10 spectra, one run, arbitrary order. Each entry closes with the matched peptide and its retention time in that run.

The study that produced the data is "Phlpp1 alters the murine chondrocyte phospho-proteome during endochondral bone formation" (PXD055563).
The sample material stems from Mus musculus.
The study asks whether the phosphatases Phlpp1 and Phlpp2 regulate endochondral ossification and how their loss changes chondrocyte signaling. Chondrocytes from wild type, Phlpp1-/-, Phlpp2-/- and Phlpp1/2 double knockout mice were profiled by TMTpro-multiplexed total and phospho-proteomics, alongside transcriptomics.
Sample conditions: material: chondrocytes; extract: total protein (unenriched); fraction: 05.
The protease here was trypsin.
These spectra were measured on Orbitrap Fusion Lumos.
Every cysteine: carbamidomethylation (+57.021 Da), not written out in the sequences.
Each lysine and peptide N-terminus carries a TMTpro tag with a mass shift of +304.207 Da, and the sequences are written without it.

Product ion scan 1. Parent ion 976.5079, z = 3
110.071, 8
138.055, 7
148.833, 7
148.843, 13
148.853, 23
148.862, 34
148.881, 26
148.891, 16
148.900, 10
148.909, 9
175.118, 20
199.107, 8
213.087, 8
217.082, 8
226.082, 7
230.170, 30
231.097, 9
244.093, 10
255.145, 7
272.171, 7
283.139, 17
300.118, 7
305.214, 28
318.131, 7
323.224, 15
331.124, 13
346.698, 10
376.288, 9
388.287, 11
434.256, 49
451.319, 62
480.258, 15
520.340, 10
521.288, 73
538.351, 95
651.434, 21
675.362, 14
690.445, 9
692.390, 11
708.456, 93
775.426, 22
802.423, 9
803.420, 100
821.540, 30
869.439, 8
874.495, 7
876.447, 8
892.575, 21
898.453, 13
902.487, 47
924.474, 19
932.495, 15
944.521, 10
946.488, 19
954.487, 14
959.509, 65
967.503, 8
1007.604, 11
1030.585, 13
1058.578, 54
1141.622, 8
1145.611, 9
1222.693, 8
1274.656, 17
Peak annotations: 451.319 y1; 538.351 y2; 651.434 y3; 708.456 y4; 821.540 y5; 892.575 y6; 1007.604 y7; 1222.693 y9; 434.256 b1; 521.288 b2; 675.362 b4; 803.420 b5; 902.487 b6; 959.509 b7; 1058.578 b8; 1145.611 b9; 1274.656 b10; 520.340 y2-H2O; 690.445 y4-H2O; 775.426 a5; 874.495 a6; 1030.585 a8; 213.087 int. ET-H2O; 217.082 int. SE; 226.082 int. EN-H2O; 231.097 int. ET; 244.093 int. EN; 283.139 int. PGQ; 300.118 int. SET-H2O; 318.131 int. SET; 331.124 int. ENS; 305.214 cleaved tag
Proposed sequence: ESPGQVGVSETENSSQDALGLSK (near certain)
Elution time: 77.8 minutes

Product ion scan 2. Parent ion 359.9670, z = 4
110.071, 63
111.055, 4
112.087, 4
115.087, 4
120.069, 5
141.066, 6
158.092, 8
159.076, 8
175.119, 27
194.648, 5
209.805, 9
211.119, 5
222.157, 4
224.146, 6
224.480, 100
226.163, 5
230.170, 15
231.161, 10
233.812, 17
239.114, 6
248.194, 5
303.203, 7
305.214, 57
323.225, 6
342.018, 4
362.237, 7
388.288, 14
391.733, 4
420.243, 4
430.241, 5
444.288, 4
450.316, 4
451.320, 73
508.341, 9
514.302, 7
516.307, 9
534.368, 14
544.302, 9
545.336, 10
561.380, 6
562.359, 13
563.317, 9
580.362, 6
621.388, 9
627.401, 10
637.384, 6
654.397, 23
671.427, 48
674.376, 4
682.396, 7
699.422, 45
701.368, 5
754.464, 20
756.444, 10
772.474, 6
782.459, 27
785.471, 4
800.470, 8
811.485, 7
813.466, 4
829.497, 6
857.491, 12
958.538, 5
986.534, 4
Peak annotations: 451.320 y1; 226.163 y1²⁺; 580.362 y2; 637.384 y3; 231.161 b1²⁺; 562.359 b2; 699.422 b3; 233.812 b3³⁺; 800.470 b4; 857.491 b5; 986.534 b6; 545.336 b2-NH3; 682.396 b3-NH3; 782.459 b4-H2O; 391.733 b4-H2O²⁺; 420.243 b5-H2O²⁺; 534.368 a2; 671.427 a3; 772.474 a4; 829.497 a5; 958.538 a6; 141.066 int. TG-H2O; 159.076 int. TG; 211.119 int. TH-CO; 239.114 int. TH; 110.071 Imm-H; 112.087 Imm-R-NH3; 305.214 cleaved tag
Proposed sequence: RTHTGEK (near certain)
Elution time: 16.9 minutes

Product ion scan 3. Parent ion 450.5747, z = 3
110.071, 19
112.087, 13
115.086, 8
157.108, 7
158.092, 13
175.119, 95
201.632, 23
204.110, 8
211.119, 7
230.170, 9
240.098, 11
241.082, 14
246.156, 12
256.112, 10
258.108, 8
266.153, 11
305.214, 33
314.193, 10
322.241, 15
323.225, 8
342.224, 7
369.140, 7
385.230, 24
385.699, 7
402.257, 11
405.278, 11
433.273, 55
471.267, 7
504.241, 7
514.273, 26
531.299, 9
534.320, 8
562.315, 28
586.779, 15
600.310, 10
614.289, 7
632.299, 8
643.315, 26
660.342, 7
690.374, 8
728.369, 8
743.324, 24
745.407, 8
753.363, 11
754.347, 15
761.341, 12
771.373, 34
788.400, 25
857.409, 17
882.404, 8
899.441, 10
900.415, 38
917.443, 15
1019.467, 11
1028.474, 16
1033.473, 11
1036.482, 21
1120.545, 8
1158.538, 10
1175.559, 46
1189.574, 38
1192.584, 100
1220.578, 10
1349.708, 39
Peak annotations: 175.119 y1; 402.257 y3; 201.632 y3²⁺; 531.299 y4; 266.153 y4²⁺; 660.342 y5; 788.400 y6; 917.443 y7; 433.273 b1; 562.315 b2; 690.374 b3; 157.108 y1-H2O; 158.092 y1-NH3; 314.193 y2-NH3; 385.230 y3-NH3; 514.273 y4-NH3; 643.315 y5-NH3; 771.373 y6-NH3; 385.699 y6-H2O²⁺; 900.415 y7-NH3; 405.278 a1; 534.320 a2; 1349.708 precursor; 240.098 int. EQ-H2O; 258.108 int. EQ; 112.087 Imm-R-NH3; 305.214 cleaved tag
Proposed sequence: QEQEEARR (near certain)
Elution time: 15.5 minutes

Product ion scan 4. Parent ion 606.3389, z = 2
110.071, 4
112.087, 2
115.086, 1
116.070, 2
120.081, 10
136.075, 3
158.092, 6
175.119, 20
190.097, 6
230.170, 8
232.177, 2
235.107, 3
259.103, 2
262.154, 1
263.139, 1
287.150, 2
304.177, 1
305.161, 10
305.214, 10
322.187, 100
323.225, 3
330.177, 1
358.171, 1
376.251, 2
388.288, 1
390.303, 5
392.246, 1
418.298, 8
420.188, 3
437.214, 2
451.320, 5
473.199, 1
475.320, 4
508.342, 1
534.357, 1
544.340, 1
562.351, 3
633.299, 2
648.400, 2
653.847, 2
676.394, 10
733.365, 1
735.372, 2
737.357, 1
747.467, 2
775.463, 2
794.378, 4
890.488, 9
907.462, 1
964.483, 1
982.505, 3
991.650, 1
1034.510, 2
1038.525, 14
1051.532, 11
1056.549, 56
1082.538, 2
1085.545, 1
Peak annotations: 175.119 y1; 322.187 y2; 437.214 y3; 737.357 y6; 794.378 y7; 418.298 b1; 475.320 b2; 562.351 b3; 676.394 b4; 775.463 b5; 890.488 b6; 158.092 y1-NH3; 304.177 y2-H2O; 305.161 y2-NH3; 420.188 y3-NH3; 633.299 y5-NH3; 544.340 b3-H2O; 390.303 a1; 534.357 a3; 648.400 a4; 747.467 a5; 259.103 int. GSN; 358.171 int. GSNV; 112.087 Imm-R-NH3; 120.081 Imm-F; 305.214 cleaved tag
Proposed sequence: LGSNVDFR (near certain)
Elution time: 67.7 minutes

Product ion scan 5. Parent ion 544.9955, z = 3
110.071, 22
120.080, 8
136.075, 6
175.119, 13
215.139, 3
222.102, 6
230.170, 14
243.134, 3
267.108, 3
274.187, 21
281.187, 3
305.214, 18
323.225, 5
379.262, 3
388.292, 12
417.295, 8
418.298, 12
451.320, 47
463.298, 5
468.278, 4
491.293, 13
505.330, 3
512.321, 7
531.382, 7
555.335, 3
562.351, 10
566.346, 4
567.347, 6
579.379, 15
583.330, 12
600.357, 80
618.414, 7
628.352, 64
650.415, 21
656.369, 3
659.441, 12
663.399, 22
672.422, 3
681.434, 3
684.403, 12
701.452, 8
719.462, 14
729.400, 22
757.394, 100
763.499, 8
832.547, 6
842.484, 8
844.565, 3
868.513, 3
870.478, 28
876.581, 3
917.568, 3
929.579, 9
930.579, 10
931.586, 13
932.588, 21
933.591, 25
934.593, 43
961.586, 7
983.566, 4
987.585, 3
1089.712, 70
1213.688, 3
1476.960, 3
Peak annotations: 451.320 y1; 579.379 y2; 650.415 y3; 763.499 y4; 876.581 y5; 491.293 b1; 628.352 b2; 757.394 b3; 870.478 b4; 983.566 b5; 562.351 y2-NH3; 463.298 a1; 600.357 a2; 729.400 a3; 842.484 a4; 215.139 int. EL-CO; 243.134 int. EL; 267.108 int. HE; 110.071 Imm-H; 305.214 cleaved tag
Proposed sequence: WHELLAQK (near certain)
Further peaks fit a co-eluting peptide: LSLTLHPDK (3+, m/z 544.67): 505.330 b2; 566.346 y2; 618.414 b3; 663.399 y3; 719.462 b4; 832.547 b5
Elution time: 79.0 minutes

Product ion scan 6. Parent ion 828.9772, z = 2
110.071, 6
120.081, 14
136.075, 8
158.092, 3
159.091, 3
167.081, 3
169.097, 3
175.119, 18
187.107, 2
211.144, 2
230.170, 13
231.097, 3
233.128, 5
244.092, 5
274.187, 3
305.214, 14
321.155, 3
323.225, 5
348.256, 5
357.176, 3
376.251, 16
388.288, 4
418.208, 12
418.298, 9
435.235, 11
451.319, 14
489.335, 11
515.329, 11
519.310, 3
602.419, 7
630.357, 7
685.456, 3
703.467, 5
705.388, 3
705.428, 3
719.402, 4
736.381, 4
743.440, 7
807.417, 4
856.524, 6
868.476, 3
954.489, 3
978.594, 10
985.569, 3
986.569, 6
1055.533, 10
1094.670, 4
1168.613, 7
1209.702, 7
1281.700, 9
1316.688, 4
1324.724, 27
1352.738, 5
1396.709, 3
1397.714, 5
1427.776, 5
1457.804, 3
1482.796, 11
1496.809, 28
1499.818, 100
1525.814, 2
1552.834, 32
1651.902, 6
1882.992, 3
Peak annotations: 175.119 y1; 435.235 y3; 736.381 y6; 807.417 y7; 954.489 y8; 1055.533 y9; 1168.613 y10; 1281.700 y11; 376.251 b1; 489.335 b2; 602.419 b3; 703.467 b4; 978.594 b7; 158.092 y1-NH3; 321.155 y2-NH3; 418.208 y3-NH3; 685.456 b4-H2O; 348.256 a1; 120.081 Imm-F; 136.075 Imm-Y; 305.214 cleaved tag
Proposed sequence: ALITFAGMIPYR (near certain)
Elution time: 117.9 minutes

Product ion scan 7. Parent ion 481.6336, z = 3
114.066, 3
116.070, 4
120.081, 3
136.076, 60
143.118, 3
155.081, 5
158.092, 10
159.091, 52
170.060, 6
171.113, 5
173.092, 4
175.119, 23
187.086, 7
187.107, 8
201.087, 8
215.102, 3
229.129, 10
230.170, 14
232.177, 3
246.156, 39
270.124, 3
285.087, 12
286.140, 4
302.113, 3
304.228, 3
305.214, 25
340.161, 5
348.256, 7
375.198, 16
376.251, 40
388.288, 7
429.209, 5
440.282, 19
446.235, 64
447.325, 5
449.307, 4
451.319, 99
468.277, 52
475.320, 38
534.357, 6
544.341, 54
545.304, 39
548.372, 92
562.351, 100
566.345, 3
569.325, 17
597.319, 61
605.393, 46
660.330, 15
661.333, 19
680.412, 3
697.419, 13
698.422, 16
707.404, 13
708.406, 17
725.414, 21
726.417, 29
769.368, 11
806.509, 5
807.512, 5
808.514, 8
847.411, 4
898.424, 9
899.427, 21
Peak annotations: 451.319 y1; 548.372 y2; 605.393 y3; 376.251 b1; 475.320 b2; 562.351 b3; 725.414 b4; 544.341 b3-H2O; 707.404 b4-H2O; 348.256 a1; 447.325 a2; 534.357 a3; 697.419 a4; 143.118 int. LG-CO; 155.081 int. GP; 171.113 int. LG; 187.107 int. VS; 136.076 Imm-Y; 305.214 cleaved tag
Proposed sequence: AVSYLGPK (near certain)
Elution time: 73.6 minutes

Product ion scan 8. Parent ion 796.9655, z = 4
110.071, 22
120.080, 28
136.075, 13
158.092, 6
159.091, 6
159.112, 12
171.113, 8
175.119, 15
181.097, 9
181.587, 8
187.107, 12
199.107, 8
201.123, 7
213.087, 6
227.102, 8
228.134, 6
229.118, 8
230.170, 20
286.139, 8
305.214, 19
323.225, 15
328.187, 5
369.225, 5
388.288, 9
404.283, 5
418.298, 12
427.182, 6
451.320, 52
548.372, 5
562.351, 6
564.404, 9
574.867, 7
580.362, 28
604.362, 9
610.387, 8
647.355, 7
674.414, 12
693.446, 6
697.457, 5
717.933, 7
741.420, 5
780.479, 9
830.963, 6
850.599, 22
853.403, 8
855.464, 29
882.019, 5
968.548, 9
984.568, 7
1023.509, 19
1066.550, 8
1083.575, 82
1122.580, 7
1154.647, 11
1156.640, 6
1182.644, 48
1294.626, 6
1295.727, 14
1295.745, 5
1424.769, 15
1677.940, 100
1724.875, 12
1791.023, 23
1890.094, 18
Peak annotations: 451.320 y1; 580.362 y2; 693.446 y3; 780.479 y4; 984.568 y6; 1295.745 y9; 418.298 b1; 850.599 b2; 574.867 b5²⁺; 610.387 b6²⁺; 674.414 b7²⁺; 717.933 b8²⁺; 1677.940 b10; 1791.023 b11; 1890.094 b12; 562.351 y2-H2O; 830.963 b10-NH3²⁺; 328.187 int. DIV; 120.080 Imm-F; 305.214 cleaved tag
Proposed sequence: LKPSNAQSQDIVPTIGFSIEK (near certain)
Elution time: 102.8 minutes

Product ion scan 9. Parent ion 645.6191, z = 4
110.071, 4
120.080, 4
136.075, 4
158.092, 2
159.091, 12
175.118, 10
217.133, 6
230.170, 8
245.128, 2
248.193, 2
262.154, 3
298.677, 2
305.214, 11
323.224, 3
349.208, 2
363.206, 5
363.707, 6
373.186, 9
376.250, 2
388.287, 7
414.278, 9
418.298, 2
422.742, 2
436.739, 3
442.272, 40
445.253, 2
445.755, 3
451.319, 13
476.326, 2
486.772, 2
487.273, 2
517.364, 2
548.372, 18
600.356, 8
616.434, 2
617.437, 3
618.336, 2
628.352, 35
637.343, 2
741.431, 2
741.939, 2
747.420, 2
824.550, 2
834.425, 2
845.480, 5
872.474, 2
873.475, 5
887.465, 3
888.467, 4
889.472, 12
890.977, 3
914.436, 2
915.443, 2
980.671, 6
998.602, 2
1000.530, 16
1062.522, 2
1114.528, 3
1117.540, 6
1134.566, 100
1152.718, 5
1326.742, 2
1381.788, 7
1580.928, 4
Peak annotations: 451.319 y1; 548.372 y2; 980.671 y3; 1152.718 y5; 1381.788 y7; 442.272 b1; 628.352 b2; 363.206 b3²⁺; 872.474 b4; 436.739 b4²⁺; 1000.530 b5; 414.278 a1; 600.356 a2; 217.133 int. PF-CO; 245.128 int. PF; 373.186 int. PFQ; 110.071 Imm-H; 120.080 Imm-F; 159.091 Imm-W; 305.214 cleaved tag
Proposed sequence: HWPFQVVNDGDKPK (near certain)
Elution time: 81.1 minutes

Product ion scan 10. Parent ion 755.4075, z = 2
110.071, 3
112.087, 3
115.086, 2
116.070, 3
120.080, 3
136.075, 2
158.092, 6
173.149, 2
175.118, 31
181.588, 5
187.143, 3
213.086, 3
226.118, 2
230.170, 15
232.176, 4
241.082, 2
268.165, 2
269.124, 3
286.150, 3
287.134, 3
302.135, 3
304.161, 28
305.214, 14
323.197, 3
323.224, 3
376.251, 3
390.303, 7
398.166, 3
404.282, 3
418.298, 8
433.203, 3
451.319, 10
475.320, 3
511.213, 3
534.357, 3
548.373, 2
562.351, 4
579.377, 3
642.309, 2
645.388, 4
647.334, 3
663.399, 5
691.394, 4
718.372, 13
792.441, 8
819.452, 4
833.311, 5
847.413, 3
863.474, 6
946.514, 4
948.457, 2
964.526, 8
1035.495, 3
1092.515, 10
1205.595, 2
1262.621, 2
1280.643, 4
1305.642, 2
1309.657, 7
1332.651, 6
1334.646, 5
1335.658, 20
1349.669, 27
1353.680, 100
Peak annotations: 175.118 y1; 304.161 y2; 433.203 y3; 647.334 y5; 718.372 y6; 847.413 y7; 948.457 y8; 1035.495 y9; 1092.515 y10; 418.298 b1; 475.320 b2; 562.351 b3; 663.399 b4; 792.441 b5; 863.474 b6; 964.526 b7; 158.092 y1-NH3; 286.150 y2-H2O; 287.134 y2-NH3; 645.388 b4-H2O; 946.514 b7-H2O; 390.303 a1; 534.357 a3; 302.135 int. TEA; 112.087 Imm-R-NH3; 305.214 cleaved tag
Proposed sequence: LGSTEATIEER (near certain)
Elution time: 60.8 minutes